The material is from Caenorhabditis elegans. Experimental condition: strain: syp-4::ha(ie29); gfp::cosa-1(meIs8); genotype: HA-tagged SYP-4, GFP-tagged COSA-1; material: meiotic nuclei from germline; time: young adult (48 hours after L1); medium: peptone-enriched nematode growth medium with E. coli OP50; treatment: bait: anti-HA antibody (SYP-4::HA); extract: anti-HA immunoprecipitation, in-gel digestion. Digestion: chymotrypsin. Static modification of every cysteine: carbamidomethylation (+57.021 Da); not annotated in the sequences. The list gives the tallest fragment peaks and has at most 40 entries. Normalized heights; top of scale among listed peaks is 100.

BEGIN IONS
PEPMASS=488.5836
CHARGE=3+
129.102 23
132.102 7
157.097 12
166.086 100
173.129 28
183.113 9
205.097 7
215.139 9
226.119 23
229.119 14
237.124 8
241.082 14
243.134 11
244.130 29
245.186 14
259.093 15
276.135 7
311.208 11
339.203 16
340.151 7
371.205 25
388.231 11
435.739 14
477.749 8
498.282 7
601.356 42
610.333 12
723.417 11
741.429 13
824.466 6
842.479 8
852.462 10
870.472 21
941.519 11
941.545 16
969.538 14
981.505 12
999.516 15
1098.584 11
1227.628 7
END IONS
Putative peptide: RVDKLEEVEEAF
Probability correct: 99%
Bond coverage: 7 of 11
Taxon: Caenorhabditis elegans
Specificity: one end was not made by the enzyme
Annotated peaks:
166.086	y1
371.205	b3
870.472	b7
941.545	a8
969.538	b8
435.739	b7++
741.429	b6
723.417	b6-H2O
1098.584	b9
852.462	b7-H2O
237.124	y2
842.479	a7
1227.628	b10